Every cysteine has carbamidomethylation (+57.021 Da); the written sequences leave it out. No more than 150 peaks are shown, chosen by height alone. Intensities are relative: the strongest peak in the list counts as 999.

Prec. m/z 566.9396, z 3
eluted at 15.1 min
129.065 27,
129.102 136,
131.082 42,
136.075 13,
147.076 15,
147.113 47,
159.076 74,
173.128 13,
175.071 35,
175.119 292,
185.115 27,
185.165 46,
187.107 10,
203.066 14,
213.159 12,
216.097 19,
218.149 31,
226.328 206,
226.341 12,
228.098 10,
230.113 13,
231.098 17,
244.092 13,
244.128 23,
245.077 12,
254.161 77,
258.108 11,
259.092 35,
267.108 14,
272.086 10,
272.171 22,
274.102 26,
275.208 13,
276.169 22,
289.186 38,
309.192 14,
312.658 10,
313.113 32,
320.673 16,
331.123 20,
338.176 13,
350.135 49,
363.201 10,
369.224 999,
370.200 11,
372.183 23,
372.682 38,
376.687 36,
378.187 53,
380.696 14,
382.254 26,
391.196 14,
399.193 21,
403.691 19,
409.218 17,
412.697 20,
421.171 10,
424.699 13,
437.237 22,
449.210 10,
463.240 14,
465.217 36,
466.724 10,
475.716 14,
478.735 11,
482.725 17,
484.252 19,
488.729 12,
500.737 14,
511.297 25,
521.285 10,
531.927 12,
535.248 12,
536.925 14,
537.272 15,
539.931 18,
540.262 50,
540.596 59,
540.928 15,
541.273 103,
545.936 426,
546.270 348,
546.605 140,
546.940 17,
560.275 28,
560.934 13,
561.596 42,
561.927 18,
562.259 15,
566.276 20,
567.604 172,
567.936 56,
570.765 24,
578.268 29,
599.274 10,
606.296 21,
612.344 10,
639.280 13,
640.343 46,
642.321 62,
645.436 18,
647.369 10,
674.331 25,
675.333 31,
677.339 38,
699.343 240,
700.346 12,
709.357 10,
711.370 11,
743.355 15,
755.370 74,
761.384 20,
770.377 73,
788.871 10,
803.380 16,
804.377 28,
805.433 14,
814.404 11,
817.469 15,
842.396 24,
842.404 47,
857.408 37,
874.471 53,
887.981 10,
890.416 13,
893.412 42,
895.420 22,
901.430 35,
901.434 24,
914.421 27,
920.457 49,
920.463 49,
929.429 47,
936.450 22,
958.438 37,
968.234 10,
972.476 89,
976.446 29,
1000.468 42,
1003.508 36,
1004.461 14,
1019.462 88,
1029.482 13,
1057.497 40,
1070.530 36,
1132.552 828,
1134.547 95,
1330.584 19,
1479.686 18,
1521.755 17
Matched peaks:
| m/z | ion |
|---|---|
| 129.065 | internal AG |
| 131.082 | internal SA-CO |
| 147.076 | internal SS-CO |
| 159.076 | internal SA |
| 175.071 | internal SS |
| 175.119 | y1 |
| 185.115 | y3²⁺ |
| 203.066 | internal DS |
| 216.097 | internal SAG |
| 230.113 | internal AGT |
| 231.098 | internal EE-CO |
| 245.077 | internal ED |
| 254.161 | b2 |
| 259.092 | internal EE |
| 272.171 | y2 |
| 274.102 | internal TGD |
| 312.658 | y6-H2O²⁺ |
| 320.673 | b5²⁺ |
| 331.123 | internal GTGD |
| 369.224 | y3 |
| 376.687 | y8-H2O²⁺ |
| 378.187 | b6²⁺ |
| 382.254 | b3 |
| 412.697 | b7-H2O²⁺ |
| 465.217 | b8²⁺ |
| 484.252 | y4 |
| 500.737 | b9²⁺ |
| 511.297 | b4 |
| 541.273 | y5 |
| 560.934 | p-H2O³⁺ |
| 570.765 | b11-H2O²⁺ |
| 599.274 | b12-H2O²⁺ |
| 612.344 | a5 |
| 640.343 | b5 |
| 642.321 | y6 |
| 699.343 | y7 |
| 700.346 | y7+i |
| 755.370 | b6 |
| 770.377 | y8 |
| 814.404 | a7 |
| 842.404 | b7 |
| 857.408 | y9 |
| 901.434 | a8 |
| 929.429 | b8 |
| 972.476 | a9 |
| 1000.468 | b9 |
| 1057.497 | b10 |
| 1330.584 | b13 |
Call: RPKEEDSSAGTGDPPR
Match confidence: 99%
Close rivals: none
Formula: C68H111N23O28 | Theoretical neutral mass: 1697.7969 Da | Share of listed intensity explained: 41% | Protein match: Ubiquitin carboxyl-terminal hydrolase (Usp5, A6ILL7) | Protein positions: 78-93 | Organism: Rattus norvegicus | Residues the ladder does not order: R1-P2

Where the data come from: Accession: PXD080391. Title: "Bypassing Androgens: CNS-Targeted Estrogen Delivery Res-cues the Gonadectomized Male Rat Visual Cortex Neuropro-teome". The material is from Rattus norvegicus. Sample details: strain: Brown Norway; material: visual cortex; treatment: orchiectomy. Digestion enzyme: trypsin. Acquisition instrument: Orbitrap Exploris 480.